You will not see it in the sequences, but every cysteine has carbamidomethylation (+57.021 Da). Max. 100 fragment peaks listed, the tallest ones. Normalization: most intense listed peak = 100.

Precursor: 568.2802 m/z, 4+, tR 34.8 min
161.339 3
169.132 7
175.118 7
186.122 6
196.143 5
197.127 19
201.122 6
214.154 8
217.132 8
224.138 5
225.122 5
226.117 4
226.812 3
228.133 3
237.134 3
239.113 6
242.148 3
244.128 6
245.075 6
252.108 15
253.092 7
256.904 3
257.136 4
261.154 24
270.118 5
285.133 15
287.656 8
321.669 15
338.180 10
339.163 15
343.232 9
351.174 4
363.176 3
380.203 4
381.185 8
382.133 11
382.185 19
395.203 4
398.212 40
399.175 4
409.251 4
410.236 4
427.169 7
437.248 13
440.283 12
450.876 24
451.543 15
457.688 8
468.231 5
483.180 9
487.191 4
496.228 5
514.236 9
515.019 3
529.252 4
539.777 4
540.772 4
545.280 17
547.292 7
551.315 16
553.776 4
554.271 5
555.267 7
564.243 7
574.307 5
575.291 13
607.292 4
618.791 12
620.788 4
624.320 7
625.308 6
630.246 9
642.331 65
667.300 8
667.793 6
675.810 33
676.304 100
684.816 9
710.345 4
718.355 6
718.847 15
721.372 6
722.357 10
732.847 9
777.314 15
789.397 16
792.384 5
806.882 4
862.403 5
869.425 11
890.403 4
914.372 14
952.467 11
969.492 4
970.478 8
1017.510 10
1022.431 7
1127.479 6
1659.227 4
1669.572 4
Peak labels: 261.154 (y2); 398.212 (y3); 545.280 (y4); 642.331 (y5); 321.669 (y5 2+); 789.397 (y6); 395.203 (y6 2+); 1017.510 (y8); 242.148 (b2); 684.816 (b11 2+); 244.128 (y2-NH3); 380.203 (y3-H2O); 381.185 (y3-NH3); 625.308 (y5-NH3); 224.138 (b2-H2O); 225.122 (b2-NH3); 338.180 (b3-H2O); 339.163 (b3-NH3); 437.248 (b4-H2O); 574.307 (b5-H2O); 575.291 (b5-NH3); 287.656 (b5-H2O 2+); 721.372 (b6-H2O); 722.357 (b6-NH3); 869.425 (b7-NH3); 969.492 (b8-H2O); 970.478 (b8-NH3); 553.776 (b9-H2O 2+); 554.271 (b9-NH3 2+); 618.791 (b10-NH3 2+); 675.810 (b11-H2O 2+); 676.304 (b11-NH3 2+); 732.847 (b12-NH3 2+); 214.154 (a2); 228.133 (int LN); 237.134 (int VH); 239.113 (int TH); 245.075 (int ED); 252.108 (int HN); 257.136 (int HF-CO); 285.133 (int HF); 351.174 (int NVH); 382.133 (int HED); 382.185 (int PFH); 399.175 (int FHN); 483.180 (int THED); 496.228 (int PFHN); 529.252 (int FPFH)
Plausible peptides:
* QLNVHFFTHEDIFPFHNK (confidence 0.90)
Modified residues: none
Molecular formula: C108H148N28O27
Mass error: -6.7 ppm
Share of listed intensity explained: 62%
Protein match: Type III pantothenate kinase (coaX, A5FK26)
Precursor neutral mass: 2269.092 Da
Residues the ladder does not order: Q1-L2, N3-E10, N17-K18

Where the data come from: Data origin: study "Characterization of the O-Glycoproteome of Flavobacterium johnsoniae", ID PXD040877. The sample derives from Flavobacterium johnsoniae UW101. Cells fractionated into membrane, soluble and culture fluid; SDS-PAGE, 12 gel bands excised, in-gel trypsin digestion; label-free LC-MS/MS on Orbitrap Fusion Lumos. Sample conditions: strain: UW101; material: soluble fraction; extract: SDS-PAGE gel bands, trypsin digest. Proteins were digested with trypsin. Instrument = Orbitrap Fusion Lumos.